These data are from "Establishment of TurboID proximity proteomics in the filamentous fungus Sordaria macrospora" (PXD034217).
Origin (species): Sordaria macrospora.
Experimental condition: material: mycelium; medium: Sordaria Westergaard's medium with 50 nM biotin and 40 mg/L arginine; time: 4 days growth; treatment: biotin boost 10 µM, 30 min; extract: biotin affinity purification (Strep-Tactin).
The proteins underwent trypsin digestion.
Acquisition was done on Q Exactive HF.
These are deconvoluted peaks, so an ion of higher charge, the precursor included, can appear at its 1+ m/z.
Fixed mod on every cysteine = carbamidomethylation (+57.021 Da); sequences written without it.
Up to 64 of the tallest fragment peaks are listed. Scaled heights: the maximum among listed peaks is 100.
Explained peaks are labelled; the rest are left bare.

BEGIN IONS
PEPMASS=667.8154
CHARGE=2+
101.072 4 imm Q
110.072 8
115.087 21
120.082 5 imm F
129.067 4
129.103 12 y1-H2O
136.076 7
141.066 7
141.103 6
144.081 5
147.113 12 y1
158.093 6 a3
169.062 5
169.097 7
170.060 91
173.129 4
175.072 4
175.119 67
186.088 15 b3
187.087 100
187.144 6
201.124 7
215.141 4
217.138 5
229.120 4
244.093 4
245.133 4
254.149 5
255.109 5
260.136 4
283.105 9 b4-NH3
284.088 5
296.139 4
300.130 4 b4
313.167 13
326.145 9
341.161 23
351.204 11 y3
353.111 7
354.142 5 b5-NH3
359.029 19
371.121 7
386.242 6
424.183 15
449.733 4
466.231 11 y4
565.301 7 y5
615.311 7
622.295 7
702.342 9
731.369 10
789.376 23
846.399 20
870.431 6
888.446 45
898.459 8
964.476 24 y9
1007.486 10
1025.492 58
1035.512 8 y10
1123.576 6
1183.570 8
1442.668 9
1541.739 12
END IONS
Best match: GGANAGS(fo)QVVDGFK (0.35)